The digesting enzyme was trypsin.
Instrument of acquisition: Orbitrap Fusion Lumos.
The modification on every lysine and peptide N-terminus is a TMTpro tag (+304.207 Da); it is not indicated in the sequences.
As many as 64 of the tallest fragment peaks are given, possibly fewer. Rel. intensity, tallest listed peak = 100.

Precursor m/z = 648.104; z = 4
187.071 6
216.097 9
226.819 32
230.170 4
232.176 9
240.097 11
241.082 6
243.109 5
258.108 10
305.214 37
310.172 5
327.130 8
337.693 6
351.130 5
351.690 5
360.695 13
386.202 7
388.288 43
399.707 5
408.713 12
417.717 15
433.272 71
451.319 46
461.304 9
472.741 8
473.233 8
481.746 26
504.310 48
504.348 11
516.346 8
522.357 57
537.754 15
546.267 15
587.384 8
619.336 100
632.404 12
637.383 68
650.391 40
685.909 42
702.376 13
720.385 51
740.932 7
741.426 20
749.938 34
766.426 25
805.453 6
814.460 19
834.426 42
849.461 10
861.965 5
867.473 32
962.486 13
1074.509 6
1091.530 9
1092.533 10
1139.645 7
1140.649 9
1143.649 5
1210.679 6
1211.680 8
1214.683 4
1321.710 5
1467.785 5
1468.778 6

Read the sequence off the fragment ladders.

The precursor, m/z 648.104 with charge state 4+, has neutral mass 2588.387 Da.

y series | from C-terminus | start H2O + H+ (19.018):
y1 451.319: +432.301 = K(+304.21)
y2 522.357: +71.038 = A
y3 637.383: +115.026 = D
y4 766.426: +129.043 = E
y5 867.473: +101.047 = T
Delta mass, final y ion to intact peptide (MH+): 1721.92 = a gap, not read here

The b-ion series, read from the N-terminus, with a start of 1.007 (one proton):
b1 433.272: +432.265 = Q with the terminal +304.21
b2 504.310: +71.038 = A
b3 619.336: +115.026 = D
b4 720.385: +101.049 = T
b5 834.426: +114.041 = N
b6 962.486: +128.060 = Q
b7 1091.530: +129.044 = E

Across the two ladders, b 1091.530 to the complement of y 867.473: 631.40 = a gap, not read here

The steps fix QADTNQE{631.40}TEDAK, where a mass stands for residues that they leave open.

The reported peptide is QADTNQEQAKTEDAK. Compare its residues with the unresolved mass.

The gap of 631.40 is QAK(tmtpro), calculated 631.398.
The peptide's calculated mass is 2588.386 Da.

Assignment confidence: very strong
Peak labels: 451.319 y1 | 522.357 y2 | 637.383 y3 | 766.426 y4 | 867.473 y5 | 650.391 y6^2+ | 685.909 y7^2+ | 749.938 y8^2+ | 814.460 y9^2+ | 433.272 b1 | 504.310 b2 | 619.336 b3 | 720.385 b4 | 834.426 b5 | 962.486 b6 | 1091.530 b7 | 861.965 b10^2+ | 504.348 y2-18 | 849.461 y5-18 | 740.932 y8-18^2+ | 741.426 y8-17^2+ | 805.453 y9-18^2+ | 702.376 b4-18 | 1074.509 b7-17 | 187.071 int(AD) | 216.097 int(TN) | 240.097 int(QE-18) | 243.109 int(NQ) | 258.108 int(QE) | 632.404 int(QAK) | 305.214 intact tag | 1092.533 b7 M+1